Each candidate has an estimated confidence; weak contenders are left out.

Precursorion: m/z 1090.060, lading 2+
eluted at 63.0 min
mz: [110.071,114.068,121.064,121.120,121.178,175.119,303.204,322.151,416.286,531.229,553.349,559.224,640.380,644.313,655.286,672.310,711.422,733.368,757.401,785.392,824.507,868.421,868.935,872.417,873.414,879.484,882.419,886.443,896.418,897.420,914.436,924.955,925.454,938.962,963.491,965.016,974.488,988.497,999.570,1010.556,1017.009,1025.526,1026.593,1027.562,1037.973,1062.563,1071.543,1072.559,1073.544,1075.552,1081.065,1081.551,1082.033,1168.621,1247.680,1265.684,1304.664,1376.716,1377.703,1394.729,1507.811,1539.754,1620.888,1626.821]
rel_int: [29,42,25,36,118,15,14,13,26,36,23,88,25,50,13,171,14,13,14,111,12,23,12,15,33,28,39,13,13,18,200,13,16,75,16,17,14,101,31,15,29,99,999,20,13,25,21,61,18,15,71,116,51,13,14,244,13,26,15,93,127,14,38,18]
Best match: SYGNHIIEPGTGELASHLVGK
Probability: 0.99
Competing matches: none found
PTMs: none
Monoisotopic mass: 2178.1069 Da
Intensity explained: 53%
Residues the ladder does not order: S1-Y2, G3-N4, G10-T11, G12-E13
Fragment ions:
ion	m/z
imm(H)	110.071
y3	303.204
y4	416.286
a5	531.229
y5	553.349
b5	559.224
y6	640.380
a6	644.313
b6-NH3	655.286
b6	672.310
y7	711.422
a7	757.401
b7	785.392
y8	824.507
b17-H2O^2+	873.414
y17^2+	879.484
b17^2+	882.419
a8	886.443
b8-H2O	896.418
b8-NH3	897.420
b8	914.436
b18^2+	938.962
y19^2+	965.016
b19^2+	988.497
y10	1010.556
b20^2+	1017.009
parent-H2O^2+	1081.065
parent-NH3^2+	1081.551
y12	1168.621
y13-H2O	1247.680
y13	1265.684
y14-H2O	1376.716
y14-NH3	1377.703
y14	1394.729
y15	1507.811
b15	1539.754
y16	1620.888

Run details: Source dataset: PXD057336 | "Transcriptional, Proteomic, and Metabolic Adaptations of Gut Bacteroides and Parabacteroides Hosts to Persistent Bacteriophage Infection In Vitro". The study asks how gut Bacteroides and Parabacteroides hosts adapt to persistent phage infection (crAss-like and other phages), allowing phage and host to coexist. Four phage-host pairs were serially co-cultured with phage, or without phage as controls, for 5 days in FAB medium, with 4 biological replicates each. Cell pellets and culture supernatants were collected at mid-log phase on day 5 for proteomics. Proteins were subjected to digestion with trypsin. Fragmentation was carried out by HCD, with Orbitrap Exploris 480 as the instrument.